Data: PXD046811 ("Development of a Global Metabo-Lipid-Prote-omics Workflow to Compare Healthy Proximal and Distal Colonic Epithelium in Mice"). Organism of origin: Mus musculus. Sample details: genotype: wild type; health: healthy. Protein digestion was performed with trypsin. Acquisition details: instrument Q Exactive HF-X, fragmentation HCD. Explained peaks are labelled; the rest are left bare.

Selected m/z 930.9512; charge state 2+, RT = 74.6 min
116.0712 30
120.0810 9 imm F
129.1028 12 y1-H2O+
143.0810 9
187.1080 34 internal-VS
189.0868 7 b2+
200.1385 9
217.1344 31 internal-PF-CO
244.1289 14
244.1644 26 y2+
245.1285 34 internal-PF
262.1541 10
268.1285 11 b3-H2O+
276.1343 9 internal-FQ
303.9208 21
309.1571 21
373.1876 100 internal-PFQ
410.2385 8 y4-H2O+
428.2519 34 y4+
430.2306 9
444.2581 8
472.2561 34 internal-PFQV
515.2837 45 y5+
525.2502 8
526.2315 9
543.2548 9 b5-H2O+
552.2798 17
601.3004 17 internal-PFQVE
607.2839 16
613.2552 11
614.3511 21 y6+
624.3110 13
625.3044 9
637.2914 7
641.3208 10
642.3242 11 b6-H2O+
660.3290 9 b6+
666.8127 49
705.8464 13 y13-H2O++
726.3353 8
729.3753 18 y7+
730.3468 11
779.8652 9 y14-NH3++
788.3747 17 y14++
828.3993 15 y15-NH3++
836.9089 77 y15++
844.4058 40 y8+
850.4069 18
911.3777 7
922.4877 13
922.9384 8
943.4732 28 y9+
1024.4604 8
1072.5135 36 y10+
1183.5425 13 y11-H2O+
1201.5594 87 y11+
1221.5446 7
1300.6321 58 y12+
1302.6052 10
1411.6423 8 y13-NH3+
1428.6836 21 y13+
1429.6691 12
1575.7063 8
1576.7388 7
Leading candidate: STPFQVEEVDDVSPSPK (0.99)
Mods: none
Molecular formula: C81H125N19O31
Calculated monoisotopic mass: 1859.8789 Da
Error: +4.8 ppm
Bonds covered: 13 of 16
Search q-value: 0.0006
Source protein: Synemin (Synm, Q70IV5)
Location: 766-782
Neutral mass: 1859.888 Da
Cleavage: one end was not made by the enzyme